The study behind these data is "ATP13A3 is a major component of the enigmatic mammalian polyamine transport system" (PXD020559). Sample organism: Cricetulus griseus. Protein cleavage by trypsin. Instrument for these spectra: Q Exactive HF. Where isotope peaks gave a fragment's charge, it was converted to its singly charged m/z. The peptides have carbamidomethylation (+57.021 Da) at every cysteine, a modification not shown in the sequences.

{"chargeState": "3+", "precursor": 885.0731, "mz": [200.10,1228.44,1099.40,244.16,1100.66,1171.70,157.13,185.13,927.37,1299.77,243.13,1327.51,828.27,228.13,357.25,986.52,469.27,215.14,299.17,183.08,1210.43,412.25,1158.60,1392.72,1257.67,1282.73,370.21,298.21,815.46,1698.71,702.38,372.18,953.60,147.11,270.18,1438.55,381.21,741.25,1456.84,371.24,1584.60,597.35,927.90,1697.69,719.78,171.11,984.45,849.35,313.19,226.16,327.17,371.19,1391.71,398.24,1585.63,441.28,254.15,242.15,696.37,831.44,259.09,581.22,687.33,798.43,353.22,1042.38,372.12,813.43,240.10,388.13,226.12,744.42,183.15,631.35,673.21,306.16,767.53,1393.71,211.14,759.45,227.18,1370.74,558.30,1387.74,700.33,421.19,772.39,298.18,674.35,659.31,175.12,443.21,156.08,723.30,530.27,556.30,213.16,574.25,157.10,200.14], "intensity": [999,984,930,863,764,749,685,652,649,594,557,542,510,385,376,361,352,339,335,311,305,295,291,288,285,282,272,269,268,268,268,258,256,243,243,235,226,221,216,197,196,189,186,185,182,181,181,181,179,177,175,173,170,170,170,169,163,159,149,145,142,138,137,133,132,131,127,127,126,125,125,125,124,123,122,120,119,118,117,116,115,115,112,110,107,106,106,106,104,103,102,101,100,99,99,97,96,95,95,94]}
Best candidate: AIIEEMLGVLEQVEGDVSCCHQH
Confidence: 0.99
Molecular formula: C110H177N31O39S3
Share of listed intensity explained: 30%
Bond coverage: 15 of 22
Observed mass: 2652.197 Da
Stretches of unproven order: A1-I2, L7-V9, E11-Q12, D16-V17, H21-Q22
Matched peaks:
* 156.08 = y1
* 157.13 = a2
* 185.13 = b2
* 270.18 = int. LGV
* 298.21 = b3
* 371.19 = int. LEQ
* 372.18 = int. IEE
* 421.19 = y3
* 556.30 = b5
* 581.22 = y4
* 687.33 = b6
* 719.78 = y12-NH3^2
* 741.25 = y5
* 828.27 = y6
* 849.35 = y14^2
* 1042.38 = y8
* 1099.40 = y9
* 1210.43 = y10-H2O
* 1228.44 = y10
* 1327.51 = y11
* 1438.55 = y12-NH3
* 1584.60 = y13
* 1697.69 = y14